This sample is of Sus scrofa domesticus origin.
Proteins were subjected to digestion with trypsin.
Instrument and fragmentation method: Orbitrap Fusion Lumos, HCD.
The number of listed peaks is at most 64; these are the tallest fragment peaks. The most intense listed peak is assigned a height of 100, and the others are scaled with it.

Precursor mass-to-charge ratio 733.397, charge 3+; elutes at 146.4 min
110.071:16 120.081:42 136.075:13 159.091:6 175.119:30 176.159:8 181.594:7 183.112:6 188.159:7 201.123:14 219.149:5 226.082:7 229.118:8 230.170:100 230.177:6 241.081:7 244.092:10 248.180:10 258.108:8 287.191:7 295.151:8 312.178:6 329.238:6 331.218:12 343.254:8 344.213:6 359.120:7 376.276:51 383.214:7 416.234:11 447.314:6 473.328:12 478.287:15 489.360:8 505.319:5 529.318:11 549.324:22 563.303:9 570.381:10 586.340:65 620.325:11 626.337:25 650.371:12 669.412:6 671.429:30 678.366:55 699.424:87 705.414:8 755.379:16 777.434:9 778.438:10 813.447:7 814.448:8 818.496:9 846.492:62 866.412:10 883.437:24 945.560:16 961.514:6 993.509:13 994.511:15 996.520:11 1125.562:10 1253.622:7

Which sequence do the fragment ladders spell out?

Converting the precursor at m/z 733.397 (3+) to neutral mass gives 2197.169 Da.

From the C-terminus, the y series, with water plus one proton (19.018) as its origin:
y1 175.119: +156.101 = R
y2 312.178: +137.059 = H
y3 383.214: +71.036 = A
y? 626.337: +243.123 = possibly R + S
y? 755.379: +129.042 = E
y? 883.437: +128.058 = Q
y? 996.520: +113.083 = L/I
y? 1125.562: +129.042 = E
y? 1253.622: +128.060 = Q
Difference between MH+ and the last y ion: 944.55 = a stretch that the mass alone does not identify

b series, N-terminal residue first, counted from a proton (1.007):
b1 287.191: +286.184 = G with the terminal +229.16
b2 416.234: +129.043 = E
b3 529.318: +113.084 = L/I
b4 586.340: +57.022 = G
b5 699.424: +113.084 = L/I
b6 846.492: +147.068 = F
b7 945.560: +99.068 = V

Reading, N- to C-terminus: (tmt)-GELGLFVQELQE<243.123>AHR (unresolved stretches are given as masses). Any L could be I.

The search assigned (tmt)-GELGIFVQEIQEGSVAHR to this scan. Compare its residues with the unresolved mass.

- GSV: calculated 243.122, observed 243.123
Calculated mass 2197.169 Da; observed 2197.169 Da.

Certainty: almost certain
Fragment annotation: immonium H at 110.071, immonium F at 120.081, y1 at 175.119, tag ion at 230.170, int(QE) at 258.108, b1 at 287.191, y2-NH3 at 295.151, y2 at 312.178, y3 at 383.214, b2 at 416.234, b3 at 529.318, b4 at 586.340, y6 at 626.337, a5 at 671.429, b5 at 699.424, y7 at 755.379, a6 at 818.496, b6 at 846.492, y8-NH3 at 866.412, y8 at 883.437, b7 at 945.560, y9 at 996.520, y10 at 1125.562, y11 at 1253.622